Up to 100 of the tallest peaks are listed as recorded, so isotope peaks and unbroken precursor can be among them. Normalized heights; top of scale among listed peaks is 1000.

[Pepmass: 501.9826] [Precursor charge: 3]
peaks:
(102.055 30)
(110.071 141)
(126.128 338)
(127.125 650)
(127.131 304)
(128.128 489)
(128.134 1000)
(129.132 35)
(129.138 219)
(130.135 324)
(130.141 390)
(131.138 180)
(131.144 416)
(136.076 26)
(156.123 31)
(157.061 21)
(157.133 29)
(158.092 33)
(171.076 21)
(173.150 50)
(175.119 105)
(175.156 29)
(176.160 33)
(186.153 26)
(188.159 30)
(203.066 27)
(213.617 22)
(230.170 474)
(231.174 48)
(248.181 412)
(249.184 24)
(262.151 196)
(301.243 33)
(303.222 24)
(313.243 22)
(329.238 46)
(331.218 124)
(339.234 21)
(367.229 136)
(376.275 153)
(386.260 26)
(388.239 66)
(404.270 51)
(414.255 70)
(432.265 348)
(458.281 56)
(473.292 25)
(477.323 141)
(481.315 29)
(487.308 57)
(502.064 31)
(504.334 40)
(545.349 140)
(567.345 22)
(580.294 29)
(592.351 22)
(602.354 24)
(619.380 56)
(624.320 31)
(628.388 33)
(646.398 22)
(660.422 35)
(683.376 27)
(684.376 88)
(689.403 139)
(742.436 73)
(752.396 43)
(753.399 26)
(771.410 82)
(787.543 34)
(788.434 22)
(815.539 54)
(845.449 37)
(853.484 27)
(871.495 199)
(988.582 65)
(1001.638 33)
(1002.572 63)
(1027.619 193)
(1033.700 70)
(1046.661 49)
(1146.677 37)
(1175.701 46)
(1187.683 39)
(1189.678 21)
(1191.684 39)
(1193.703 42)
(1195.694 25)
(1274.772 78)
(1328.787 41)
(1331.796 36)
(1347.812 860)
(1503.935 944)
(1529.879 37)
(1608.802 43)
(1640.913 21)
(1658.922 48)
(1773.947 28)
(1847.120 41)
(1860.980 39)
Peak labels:
102.055 → immonium E
126.128 → reporter ion
127.125 → reporter ion
127.131 → reporter ion
128.128 → reporter ion
128.134 → reporter ion
129.132 → reporter ion
129.138 → reporter ion
130.135 → reporter ion
130.141 → reporter ion
131.138 → reporter ion
131.144 → reporter ion
230.170 → intact tag
231.174 → intact tag 13C
301.243 → a1
329.238 → b1
376.275 → y1
458.281 → b2
477.323 → y2
592.351 → y3
689.403 → y4
787.543 → a3
815.539 → b3
1027.619 → b5
1046.661 → y5
1175.701 → y6
1503.935 → p
Putative peptide: [+229.1629]-VEK[+229.1629]PDTK[+229.1629] 0.90
Mods: a TMT 6/10/11-plex tag on the N-terminus, a TMT 6/10/11-plex tag on K3 and a TMT 6/10/11-plex tag on K7
Elemental formula: C59[13C]12H121N12[15N]3O19
Mass error: -1.1 ppm
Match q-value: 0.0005
From protein: Large ribosomal subunit protein eL6 (RPL6, Q02878)
Taxon: Homo sapiens
Residues whose order the peaks leave open: none

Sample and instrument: Biological source: Homo sapiens. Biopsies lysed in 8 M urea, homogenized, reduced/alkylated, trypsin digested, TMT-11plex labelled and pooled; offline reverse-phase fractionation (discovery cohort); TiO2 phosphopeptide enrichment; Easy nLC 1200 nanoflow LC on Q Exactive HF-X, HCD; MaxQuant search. Sample conditions: material: esophageal biopsy; multiplexed: Barrett's esophagus, paired adjacent normal and non-Barrett's control biopsies. Protein cleavage by trypsin. MS instrument: Q Exactive HF-X. Charge deconvolution was applied to those fragments whose charge was readable.